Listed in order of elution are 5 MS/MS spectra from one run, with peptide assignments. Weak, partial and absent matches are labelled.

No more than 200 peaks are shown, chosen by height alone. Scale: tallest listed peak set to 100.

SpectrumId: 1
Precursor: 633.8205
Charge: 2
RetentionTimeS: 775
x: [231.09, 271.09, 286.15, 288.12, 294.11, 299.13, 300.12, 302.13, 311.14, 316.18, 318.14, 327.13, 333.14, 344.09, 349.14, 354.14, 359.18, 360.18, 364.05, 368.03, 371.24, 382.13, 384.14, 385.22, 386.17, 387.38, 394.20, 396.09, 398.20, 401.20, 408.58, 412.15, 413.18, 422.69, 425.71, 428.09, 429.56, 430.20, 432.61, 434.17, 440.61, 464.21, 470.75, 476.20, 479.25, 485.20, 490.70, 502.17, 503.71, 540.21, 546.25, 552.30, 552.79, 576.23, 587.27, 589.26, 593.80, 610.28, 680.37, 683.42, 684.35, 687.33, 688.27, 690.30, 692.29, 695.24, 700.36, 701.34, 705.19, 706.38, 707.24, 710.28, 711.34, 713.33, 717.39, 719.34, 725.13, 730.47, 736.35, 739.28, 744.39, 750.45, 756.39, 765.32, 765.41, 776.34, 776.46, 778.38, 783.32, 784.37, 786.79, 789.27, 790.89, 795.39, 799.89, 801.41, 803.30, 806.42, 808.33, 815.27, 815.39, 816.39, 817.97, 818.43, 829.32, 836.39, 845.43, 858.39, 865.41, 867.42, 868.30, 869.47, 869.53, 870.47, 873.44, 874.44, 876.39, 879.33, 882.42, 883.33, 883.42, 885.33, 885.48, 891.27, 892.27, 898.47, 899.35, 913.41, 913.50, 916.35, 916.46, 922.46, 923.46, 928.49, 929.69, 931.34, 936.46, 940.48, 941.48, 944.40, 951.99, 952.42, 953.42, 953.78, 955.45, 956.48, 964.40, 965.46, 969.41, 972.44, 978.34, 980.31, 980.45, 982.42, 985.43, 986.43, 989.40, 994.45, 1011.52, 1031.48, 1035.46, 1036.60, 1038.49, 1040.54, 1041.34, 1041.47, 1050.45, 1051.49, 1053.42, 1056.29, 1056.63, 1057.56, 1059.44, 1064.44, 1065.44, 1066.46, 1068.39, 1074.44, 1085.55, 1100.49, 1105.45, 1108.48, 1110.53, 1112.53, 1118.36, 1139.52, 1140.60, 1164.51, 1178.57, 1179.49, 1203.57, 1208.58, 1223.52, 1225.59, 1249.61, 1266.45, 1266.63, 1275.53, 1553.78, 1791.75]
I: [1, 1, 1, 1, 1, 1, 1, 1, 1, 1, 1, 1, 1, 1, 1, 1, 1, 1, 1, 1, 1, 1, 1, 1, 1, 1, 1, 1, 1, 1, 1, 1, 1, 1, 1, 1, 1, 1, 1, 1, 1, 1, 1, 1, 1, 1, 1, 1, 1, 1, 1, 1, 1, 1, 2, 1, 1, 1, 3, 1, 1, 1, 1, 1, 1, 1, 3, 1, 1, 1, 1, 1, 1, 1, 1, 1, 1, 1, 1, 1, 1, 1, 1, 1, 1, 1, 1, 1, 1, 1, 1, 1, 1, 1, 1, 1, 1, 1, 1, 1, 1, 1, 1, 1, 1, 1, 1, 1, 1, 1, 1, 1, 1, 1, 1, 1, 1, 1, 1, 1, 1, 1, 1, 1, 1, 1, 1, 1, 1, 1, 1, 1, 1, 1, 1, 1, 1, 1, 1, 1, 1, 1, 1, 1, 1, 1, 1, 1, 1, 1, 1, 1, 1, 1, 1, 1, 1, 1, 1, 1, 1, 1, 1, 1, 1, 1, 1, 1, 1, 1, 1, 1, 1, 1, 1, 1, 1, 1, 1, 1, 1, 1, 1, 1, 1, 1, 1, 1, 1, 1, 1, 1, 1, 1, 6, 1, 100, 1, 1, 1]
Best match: REVSDLTRQY, probability 60%
Ion assignments:
ion	m/z
parent	1266.63
y_5	680.37
b_6	700.36
b_5	587.27
a_9	1057.56
b_8(2+)	479.25
y_9	1110.53
b_7	801.41
y_6	795.39
b_7-NH3	784.37
b_8-NH3(2+)	470.75
y_6(2+)	398.20
y_7	882.42
y_7-NH3	865.41
y_6-NH3	778.38
y_7+i	883.42
b_2	286.15
b_9	1085.55
b_8-NH3	940.48
b_7(2+)	401.20
b_8-NH3+i	941.48
b_3	385.22

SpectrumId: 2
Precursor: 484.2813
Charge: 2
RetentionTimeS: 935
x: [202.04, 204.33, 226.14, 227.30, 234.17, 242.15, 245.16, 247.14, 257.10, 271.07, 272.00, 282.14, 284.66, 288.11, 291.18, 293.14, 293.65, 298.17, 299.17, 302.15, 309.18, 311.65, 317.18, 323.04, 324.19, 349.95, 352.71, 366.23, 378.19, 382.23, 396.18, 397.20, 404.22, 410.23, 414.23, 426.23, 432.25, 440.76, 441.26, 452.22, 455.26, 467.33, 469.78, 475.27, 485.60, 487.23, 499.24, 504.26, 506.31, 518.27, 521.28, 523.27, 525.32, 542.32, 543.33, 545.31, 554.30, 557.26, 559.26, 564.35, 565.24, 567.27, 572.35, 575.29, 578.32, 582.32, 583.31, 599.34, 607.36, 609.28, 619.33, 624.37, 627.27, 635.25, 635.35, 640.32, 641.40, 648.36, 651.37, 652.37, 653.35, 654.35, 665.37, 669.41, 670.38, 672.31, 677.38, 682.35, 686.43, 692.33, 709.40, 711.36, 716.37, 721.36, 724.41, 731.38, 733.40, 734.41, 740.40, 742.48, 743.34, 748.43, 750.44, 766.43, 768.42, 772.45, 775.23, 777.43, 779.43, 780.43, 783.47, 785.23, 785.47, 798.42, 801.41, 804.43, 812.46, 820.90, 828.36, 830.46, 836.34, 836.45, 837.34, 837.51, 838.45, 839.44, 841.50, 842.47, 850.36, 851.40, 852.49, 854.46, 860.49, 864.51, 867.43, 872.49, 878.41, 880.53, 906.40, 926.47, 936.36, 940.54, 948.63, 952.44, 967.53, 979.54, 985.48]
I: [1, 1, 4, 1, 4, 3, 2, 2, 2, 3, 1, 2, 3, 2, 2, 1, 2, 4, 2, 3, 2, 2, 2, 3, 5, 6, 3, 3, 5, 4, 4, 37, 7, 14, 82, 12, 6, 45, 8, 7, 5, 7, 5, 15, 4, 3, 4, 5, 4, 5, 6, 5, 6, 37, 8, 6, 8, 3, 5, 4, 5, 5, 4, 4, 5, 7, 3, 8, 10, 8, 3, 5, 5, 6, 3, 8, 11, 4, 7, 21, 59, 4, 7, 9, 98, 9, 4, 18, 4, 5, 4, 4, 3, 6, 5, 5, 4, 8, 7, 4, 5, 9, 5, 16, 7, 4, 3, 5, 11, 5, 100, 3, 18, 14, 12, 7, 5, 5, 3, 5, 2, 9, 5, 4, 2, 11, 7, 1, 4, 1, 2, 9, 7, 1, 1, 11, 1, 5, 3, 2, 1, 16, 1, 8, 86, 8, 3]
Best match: SPIQKPQGL, probability 99%
Ion assignments:
ion	m/z
y_7	783.47
y_6	670.38
parent	967.53
y_4	414.23
y_6-NH3	653.35
y_8(2+)	440.76
y_5	542.32
y_4-NH3	397.20
y_7-NH3	766.43
parent-H2O(2+)	475.27
b_8-NH3(2+)	410.23
b_4	426.23
b_7	779.43
b_8	836.45
y_5+i	543.33
y_8(2+)+i	441.26
b_6	651.37
y_8-NH3(2+)	432.25
b_7+i	780.43
y_8	880.53
b_3	298.17
y_6-NH3+i	654.35
int(IQ)	242.15
y_3-H2O	299.17
y_3	317.18

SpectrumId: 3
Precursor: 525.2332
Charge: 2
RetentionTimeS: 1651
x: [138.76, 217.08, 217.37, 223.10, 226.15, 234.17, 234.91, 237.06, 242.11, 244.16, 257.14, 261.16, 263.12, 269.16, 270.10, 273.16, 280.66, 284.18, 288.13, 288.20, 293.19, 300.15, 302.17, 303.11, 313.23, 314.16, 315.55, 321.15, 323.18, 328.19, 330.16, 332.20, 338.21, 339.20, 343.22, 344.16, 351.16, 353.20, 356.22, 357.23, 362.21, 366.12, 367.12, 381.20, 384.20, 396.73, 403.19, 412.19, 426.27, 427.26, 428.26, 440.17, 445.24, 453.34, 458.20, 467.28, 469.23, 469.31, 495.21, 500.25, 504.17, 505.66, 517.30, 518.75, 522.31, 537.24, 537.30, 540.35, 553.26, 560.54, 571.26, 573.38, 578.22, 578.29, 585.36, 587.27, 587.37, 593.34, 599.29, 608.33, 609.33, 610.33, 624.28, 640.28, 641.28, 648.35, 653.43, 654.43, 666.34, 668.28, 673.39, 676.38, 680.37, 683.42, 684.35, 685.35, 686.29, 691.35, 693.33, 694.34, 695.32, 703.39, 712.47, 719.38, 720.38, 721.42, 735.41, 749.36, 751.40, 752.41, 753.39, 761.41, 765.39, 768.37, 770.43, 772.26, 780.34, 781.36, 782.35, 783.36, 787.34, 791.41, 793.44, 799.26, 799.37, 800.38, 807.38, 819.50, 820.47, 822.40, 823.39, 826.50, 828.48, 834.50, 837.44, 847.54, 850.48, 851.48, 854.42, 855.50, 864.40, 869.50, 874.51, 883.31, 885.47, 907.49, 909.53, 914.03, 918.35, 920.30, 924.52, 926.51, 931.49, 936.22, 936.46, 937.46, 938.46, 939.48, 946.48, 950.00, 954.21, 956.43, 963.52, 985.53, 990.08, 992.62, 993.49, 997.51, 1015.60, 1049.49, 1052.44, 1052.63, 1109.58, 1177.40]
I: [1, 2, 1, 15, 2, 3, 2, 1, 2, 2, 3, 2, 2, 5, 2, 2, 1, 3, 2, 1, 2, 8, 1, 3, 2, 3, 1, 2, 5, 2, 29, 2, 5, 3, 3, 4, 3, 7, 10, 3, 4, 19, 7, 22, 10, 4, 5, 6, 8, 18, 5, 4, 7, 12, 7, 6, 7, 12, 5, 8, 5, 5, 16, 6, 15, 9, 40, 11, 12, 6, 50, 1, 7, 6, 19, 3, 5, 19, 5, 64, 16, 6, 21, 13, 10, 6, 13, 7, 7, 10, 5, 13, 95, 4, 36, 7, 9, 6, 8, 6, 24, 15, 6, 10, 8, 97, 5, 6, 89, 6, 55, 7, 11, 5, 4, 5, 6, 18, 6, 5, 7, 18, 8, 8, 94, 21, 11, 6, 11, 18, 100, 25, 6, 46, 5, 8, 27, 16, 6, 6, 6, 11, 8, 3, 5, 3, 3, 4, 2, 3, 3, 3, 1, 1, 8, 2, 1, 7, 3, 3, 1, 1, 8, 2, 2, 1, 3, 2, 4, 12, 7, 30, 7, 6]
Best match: SYDLGMNHL, probability 90%
Ion assignments:
ion	m/z
y_7	799.37
y_5	571.26
y_6	684.35
y_7+i	800.38
b_3	366.12
y_7-H2O	781.36
a_2	223.10
b_3+i	367.12
y_6+i	685.35
y_7-H2O+i	782.35
y_7-H2O+2i	783.36
y_2	269.16
b_8	918.35

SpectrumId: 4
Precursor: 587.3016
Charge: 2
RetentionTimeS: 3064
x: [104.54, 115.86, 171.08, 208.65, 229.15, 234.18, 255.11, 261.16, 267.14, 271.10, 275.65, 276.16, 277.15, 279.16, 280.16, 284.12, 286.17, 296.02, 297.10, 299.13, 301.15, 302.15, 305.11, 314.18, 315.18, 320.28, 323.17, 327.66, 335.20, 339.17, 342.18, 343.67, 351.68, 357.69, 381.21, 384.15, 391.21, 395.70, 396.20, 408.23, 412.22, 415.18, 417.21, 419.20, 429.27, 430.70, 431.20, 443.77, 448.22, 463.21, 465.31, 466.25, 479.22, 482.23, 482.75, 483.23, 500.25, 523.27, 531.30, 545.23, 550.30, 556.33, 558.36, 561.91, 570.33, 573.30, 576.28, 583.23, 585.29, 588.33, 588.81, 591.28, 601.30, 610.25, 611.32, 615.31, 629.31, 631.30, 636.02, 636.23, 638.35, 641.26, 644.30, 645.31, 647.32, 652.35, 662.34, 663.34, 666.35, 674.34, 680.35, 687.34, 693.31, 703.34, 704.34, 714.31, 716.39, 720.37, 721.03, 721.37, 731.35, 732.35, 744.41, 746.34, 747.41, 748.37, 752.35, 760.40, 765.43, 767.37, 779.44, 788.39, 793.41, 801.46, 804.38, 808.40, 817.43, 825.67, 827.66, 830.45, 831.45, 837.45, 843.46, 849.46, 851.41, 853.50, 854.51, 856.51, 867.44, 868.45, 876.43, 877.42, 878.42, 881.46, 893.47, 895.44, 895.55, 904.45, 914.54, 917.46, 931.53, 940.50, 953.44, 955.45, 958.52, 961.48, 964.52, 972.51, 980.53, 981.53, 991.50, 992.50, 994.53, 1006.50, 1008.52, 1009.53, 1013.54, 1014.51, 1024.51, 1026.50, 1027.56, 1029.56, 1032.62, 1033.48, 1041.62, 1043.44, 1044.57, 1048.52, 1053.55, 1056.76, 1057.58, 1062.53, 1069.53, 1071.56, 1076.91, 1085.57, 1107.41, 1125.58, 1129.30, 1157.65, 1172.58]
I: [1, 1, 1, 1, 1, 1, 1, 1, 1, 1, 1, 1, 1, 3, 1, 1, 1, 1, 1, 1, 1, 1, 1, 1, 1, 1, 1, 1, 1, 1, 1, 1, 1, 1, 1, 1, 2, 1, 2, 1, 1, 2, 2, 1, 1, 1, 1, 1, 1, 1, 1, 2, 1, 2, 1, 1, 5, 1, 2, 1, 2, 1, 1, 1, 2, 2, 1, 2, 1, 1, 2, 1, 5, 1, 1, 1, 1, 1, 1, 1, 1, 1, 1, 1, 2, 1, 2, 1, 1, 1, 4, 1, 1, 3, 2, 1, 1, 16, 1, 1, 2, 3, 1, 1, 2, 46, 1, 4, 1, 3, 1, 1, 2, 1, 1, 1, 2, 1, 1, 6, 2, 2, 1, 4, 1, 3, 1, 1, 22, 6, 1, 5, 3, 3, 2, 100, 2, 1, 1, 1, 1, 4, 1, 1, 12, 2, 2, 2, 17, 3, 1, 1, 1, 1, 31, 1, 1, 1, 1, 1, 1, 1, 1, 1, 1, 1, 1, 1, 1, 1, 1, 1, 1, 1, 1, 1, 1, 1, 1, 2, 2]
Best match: SQQRTFFLF, probability 99%
Ion assignments:
ion	m/z
b_7	895.44
b_6	748.37
b_8	1008.52
a_7	867.44
a_8	980.53
a_6	720.37
y_7	958.52
a_7+i	868.45
y_6	830.45
b_5	601.30
b_4	500.25
b_7-H2O	877.42
y_7-H2O	940.50
b_7-H2O+i	878.42
a_8+i	981.53
b_6-NH3	731.35
y_4	573.30
y_6+i	831.45
b_8-NH3	991.50
b_7(2+)	448.22
a_6+i	721.37
y_2-H2O	261.16
b_5(2+)	301.15
b_8-NH3+i	992.50
y_3-H2O	408.23
b_8+i	1009.53
y_8-NH3	1069.53

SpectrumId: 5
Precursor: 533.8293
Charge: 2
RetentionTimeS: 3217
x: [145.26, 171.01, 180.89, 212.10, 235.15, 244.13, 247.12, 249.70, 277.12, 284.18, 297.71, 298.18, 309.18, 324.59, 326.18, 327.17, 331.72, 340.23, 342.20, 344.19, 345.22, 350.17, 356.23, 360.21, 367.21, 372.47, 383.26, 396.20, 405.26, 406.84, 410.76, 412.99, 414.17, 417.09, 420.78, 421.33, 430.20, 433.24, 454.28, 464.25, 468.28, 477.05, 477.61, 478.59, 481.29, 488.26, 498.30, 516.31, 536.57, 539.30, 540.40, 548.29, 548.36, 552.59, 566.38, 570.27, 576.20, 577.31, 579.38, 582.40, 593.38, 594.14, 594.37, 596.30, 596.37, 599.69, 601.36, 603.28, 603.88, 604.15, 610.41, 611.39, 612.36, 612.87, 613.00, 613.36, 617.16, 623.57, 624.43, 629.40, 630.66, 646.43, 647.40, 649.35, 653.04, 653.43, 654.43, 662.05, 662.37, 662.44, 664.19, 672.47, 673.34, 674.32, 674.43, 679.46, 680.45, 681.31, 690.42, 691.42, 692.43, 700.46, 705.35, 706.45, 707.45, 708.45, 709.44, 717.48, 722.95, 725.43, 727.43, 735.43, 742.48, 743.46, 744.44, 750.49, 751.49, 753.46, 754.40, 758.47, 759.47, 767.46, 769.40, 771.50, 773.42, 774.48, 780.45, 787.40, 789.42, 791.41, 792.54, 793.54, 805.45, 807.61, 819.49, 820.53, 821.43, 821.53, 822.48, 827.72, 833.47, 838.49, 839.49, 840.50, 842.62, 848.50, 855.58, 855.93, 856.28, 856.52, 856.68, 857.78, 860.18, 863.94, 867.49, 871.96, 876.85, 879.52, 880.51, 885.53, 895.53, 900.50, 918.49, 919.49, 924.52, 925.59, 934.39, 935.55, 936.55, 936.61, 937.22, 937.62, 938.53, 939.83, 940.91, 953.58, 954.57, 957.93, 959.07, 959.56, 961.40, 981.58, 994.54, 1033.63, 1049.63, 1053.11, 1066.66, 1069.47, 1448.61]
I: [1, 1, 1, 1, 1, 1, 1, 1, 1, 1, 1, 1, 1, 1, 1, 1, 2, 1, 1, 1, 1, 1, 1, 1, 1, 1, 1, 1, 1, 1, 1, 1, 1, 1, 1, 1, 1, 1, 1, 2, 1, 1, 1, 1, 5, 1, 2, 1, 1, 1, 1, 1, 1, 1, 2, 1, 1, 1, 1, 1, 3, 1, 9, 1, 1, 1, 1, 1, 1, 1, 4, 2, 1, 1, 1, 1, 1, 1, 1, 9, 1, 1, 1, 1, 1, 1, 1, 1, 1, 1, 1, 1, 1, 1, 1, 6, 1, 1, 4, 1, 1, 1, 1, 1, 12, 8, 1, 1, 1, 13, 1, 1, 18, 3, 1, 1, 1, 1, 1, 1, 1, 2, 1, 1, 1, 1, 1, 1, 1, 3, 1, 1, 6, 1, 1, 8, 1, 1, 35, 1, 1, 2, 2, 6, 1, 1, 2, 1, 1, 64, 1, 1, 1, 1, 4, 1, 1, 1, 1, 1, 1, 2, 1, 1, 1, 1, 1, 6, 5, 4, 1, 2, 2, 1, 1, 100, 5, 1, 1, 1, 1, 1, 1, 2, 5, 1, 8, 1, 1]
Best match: IPNRILDIL, probability 90%
Ion assignments:
ion	m/z
y_8	953.58
y_7	856.52
b_7	822.48
y_6	742.48
b_6	707.45
b_5	594.37
parent	1066.66
b_6+i	708.45
b_7-NH3	805.45
b_8	935.55
a_6	679.46
b_4	481.29
b_8+i	936.55
y_8+i	954.57
b_6-NH3	690.42
a_5	566.38
int(RILD)	498.30
b_4-NH3	464.25
y_3-H2O	342.20
b_8(2+)	468.28
b_6+2i	709.44
y_3	360.21
int(PN)	212.10
b_6-NH3+i	691.42
a_6+i	680.45
b_6-H2O(2+)	345.22

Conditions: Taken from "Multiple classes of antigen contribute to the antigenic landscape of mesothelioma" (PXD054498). The analysed material came from Homo sapiens. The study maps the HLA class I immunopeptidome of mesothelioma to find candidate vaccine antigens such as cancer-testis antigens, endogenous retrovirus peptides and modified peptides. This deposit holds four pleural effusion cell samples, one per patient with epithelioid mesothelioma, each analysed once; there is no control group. The sample: material: pleural effusion cells; clinical group: epithelioid malignant pleural mesothelioma; extract: HLA class I peptides (W6/32 immunoprecipitation). No digest: the peptides were measured without adding a protease. Instrument for these spectra: Bruker Daltonics timsTOF series.